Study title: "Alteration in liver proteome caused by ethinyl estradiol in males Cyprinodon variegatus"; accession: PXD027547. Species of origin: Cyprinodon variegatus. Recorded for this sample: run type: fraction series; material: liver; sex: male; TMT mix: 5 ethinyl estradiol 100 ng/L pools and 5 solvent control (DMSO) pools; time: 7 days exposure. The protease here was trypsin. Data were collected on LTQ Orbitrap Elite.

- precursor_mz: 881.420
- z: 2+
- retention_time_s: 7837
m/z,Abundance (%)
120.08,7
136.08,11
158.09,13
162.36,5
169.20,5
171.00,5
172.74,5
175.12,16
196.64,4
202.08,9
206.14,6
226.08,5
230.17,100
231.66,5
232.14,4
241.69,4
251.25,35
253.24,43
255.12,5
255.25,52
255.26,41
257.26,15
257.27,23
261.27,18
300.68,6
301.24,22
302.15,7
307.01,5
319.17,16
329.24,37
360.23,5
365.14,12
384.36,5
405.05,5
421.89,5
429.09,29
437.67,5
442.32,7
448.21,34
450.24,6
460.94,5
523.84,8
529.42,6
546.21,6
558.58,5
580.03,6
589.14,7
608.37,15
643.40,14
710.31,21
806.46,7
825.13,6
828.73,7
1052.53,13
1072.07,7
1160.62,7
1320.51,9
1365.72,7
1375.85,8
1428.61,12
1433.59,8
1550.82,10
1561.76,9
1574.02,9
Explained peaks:
y1 175.12
y2 232.14
y3 319.17
y4 448.21
y6 710.31
y11 1320.51
y12 1433.59
b1 329.24
b2 442.32
b4 643.40
b5 806.46
b7 1052.53
y1-NH3 158.09
y3-NH3 302.15
y5-NH3 546.21
a1 301.24
int(SNY) 365.14
immonium F 120.08
immonium Y 136.08
whole tag 230.17
Potential peptides: {"(tmt)-VISNYMDFDESGR": 0.99}
Chemical formula: C73[13C]4H117N18[15N]O26S; Cleavages seen: 9 of 12; Observed mass: 1760.825 Da